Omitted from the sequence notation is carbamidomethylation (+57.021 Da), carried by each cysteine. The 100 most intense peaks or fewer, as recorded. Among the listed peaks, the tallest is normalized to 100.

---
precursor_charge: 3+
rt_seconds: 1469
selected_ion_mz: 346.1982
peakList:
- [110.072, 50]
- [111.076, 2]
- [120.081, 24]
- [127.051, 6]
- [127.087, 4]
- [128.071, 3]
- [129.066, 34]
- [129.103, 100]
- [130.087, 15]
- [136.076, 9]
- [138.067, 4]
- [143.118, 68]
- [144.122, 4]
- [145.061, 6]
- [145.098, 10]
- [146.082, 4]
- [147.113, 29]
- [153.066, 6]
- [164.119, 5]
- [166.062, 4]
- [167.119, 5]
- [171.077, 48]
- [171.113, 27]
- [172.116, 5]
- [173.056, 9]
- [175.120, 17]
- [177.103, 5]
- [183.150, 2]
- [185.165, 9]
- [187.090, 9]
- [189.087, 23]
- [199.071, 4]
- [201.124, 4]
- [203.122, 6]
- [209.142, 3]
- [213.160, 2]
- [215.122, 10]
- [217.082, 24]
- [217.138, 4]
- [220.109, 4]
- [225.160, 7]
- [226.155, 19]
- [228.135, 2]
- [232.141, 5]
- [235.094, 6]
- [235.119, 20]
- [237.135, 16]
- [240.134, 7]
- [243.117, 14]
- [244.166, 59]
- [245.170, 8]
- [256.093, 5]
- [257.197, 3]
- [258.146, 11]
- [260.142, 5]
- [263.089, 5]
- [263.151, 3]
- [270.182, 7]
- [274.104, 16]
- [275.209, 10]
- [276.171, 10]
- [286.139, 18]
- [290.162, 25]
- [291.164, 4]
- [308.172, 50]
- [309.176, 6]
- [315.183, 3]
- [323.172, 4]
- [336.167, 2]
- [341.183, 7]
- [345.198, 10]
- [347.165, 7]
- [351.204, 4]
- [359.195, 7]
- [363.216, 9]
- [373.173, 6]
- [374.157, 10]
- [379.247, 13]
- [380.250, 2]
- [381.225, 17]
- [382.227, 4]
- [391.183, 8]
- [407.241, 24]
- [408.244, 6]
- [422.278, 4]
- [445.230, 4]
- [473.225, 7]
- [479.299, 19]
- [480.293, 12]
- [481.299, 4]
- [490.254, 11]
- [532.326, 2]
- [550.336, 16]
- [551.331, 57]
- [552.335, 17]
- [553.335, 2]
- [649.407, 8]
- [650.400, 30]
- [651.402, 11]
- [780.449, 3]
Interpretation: TDGLVAVHPK (prob. 99%)
Modifications: none
Elemental formula: C46H77N13O14
Error: +1.4 ppm
Intensity explained: 49%
Taxon: Homo sapiens
Order not fixed by the main ion series: T1-D2
Assigned peaks:
ion	m/z
imm(H)	110.072
imm(H) iso1	111.076
y1-H2O	129.103
y1-NH3	130.087
y1	147.113
a2	189.087
b2-H2O	199.071
b2	217.082
y2-H2O	226.155
y2	244.166
y2 iso1	245.170
b3-H2O	256.093
int. GLV	270.182
b3	274.104
y5(2+)	276.171
int. DGL	286.139
int. AVH	308.172
int. AVH iso1	309.176
y3-H2O	363.216
y3	381.225
y3 iso1	382.227
int. VAVH	407.241
int. VAVH iso1	408.244
y4	480.293
y4 iso1	481.299
y5	551.331
y5 iso1	552.335
y5 iso2	553.335
y6	650.400
y6 iso1	651.402

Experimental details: Taxon: Homo sapiens. Digestion: trypsin. Fragmentation used: HCD.